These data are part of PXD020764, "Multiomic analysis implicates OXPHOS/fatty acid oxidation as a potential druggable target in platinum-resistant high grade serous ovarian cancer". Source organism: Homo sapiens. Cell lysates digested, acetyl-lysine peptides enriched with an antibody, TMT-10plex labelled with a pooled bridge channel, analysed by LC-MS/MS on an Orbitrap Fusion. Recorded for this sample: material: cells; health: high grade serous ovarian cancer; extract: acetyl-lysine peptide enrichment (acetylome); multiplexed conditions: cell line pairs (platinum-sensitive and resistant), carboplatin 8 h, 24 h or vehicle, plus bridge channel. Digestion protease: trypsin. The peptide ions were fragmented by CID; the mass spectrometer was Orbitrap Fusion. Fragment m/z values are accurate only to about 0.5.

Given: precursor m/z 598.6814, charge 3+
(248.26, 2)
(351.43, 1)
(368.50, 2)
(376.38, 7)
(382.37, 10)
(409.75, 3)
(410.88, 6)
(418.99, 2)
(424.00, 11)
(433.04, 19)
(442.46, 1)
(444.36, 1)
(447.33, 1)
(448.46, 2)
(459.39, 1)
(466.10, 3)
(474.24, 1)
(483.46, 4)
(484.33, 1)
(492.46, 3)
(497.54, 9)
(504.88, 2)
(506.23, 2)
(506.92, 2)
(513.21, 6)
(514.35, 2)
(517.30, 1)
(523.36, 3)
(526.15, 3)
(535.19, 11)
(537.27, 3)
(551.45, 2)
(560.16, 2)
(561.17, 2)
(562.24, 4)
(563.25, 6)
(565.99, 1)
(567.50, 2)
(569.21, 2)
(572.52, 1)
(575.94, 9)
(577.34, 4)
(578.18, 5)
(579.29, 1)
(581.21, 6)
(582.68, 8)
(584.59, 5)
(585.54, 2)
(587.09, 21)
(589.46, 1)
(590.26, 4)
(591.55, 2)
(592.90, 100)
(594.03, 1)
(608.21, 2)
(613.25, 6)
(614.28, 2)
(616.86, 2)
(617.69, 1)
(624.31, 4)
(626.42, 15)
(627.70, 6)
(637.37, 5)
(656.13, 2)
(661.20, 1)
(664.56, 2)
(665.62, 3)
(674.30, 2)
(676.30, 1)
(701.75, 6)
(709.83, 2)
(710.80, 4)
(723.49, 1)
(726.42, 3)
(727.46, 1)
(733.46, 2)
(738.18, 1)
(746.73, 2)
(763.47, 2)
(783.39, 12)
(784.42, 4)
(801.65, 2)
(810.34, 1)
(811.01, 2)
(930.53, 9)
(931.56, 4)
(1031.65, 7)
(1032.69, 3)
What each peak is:
592.90 → prec-H2O+++
433.04 → b6++
626.42 → b4
783.39 → y6
535.19 → b8++
424.00 → b6-H2O++
382.37 → b5++
497.54 → b7-H2O++
930.53 → y7
575.94 → y9-H2O++
1031.65 → y8
613.25 → y4
513.21 → b3
931.56 → y7 isotope
784.42 → y6 isotope
1032.69 → y8 isotope
763.47 → b5
591.55 → b9++
614.28 → y4 isotope
514.35 → b3 isotope
Hits:
1) [TMT6plex]-LVALHTFGLFYQR (99%)
Elemental formula: C84[13C]4H133N20[15N]O19; Precursor error: +1.8 ppm; Matched intensity: 56%; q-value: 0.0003; Organism: Homo sapiens; Order not fixed by the main ion series: L1-A3, F10-R13